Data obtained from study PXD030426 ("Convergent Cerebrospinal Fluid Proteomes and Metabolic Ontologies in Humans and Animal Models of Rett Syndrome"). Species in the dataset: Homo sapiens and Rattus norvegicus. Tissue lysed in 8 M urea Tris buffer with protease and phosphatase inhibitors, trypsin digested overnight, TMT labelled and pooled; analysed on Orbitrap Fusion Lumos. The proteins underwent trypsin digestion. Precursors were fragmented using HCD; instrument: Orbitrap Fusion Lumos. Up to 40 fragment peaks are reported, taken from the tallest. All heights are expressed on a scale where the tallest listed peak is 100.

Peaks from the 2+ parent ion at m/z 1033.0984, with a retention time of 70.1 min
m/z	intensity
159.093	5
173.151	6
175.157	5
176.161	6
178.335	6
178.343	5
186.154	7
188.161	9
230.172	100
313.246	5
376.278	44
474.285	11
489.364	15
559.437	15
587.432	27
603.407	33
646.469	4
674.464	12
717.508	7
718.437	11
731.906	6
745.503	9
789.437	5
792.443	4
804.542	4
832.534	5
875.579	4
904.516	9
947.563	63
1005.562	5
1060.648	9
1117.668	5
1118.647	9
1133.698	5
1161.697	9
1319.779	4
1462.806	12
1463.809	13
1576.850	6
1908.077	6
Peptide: (tmt)-K(tmt)SASDLTWDNLK(tmt) (0.99)
Mods: a TMT 6/10/11-plex tag on the N-terminus, a TMT 6/10/11-plex tag on K1 and a TMT 6/10/11-plex tag on K12; Theoretical neutral mass: 2064.1824 Da; Matched intensity: 83%; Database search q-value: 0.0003; Organism: Homo sapiens; Precursor neutral mass: 2064.182 Da; Order not fixed by the main ion series: none
Ions assigned:
m/z 230.172: whole tag
m/z 947.563: b5
m/z 376.278: y1
m/z 603.407: y3
m/z 587.432: b1
m/z 489.364: y2
m/z 559.437: a1
m/z 1463.809: b9+i
m/z 674.464: b2
m/z 1462.806: b9
m/z 718.437: y4
m/z 1161.697: b7
m/z 745.503: b3
m/z 904.516: y5
m/z 1118.647: y7
m/z 1060.648: b6
m/z 717.508: a3
m/z 731.906: b9^2
m/z 1576.850: b10
m/z 832.534: b4
m/z 1005.562: y6
m/z 1133.698: a7
m/z 159.093: W immonium
m/z 646.469: a2
m/z 804.542: a4